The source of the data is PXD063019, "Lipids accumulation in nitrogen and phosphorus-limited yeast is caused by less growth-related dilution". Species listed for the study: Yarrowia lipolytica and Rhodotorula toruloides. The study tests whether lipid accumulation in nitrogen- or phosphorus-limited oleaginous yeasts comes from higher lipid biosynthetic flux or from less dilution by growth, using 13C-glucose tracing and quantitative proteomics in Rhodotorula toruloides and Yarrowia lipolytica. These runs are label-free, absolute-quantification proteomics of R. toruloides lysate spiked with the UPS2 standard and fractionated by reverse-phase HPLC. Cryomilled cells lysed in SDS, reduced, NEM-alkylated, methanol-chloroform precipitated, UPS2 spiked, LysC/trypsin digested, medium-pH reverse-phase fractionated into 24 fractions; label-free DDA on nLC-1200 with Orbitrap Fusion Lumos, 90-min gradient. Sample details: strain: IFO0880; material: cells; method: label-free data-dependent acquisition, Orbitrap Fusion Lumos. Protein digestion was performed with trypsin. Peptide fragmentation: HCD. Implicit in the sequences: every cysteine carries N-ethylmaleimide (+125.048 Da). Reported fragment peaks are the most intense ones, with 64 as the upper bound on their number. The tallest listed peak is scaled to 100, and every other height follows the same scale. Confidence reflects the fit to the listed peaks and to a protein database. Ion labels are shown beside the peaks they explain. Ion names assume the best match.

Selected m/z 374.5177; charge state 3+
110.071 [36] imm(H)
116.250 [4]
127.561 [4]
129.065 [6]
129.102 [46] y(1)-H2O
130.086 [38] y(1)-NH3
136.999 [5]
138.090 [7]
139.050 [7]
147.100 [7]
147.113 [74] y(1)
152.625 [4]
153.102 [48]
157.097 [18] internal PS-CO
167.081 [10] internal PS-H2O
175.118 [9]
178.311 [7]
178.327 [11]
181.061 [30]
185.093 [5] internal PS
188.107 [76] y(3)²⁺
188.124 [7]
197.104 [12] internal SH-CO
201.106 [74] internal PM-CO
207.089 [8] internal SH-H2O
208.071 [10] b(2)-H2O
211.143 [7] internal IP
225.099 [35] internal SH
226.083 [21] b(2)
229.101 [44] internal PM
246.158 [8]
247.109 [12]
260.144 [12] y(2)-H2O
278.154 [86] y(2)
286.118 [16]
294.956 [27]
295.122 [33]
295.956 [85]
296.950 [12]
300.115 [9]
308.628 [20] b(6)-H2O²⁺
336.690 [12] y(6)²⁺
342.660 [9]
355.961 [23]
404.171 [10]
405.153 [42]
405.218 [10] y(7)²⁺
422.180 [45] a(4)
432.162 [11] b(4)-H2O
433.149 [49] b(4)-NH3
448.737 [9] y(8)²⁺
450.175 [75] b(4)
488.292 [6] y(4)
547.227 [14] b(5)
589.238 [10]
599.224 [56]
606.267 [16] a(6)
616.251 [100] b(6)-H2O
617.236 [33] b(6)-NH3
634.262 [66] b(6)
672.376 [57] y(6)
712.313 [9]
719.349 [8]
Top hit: (pyro)-ENSHPSIPMK, moderate
Precursor neutral mass: 1120.531 Da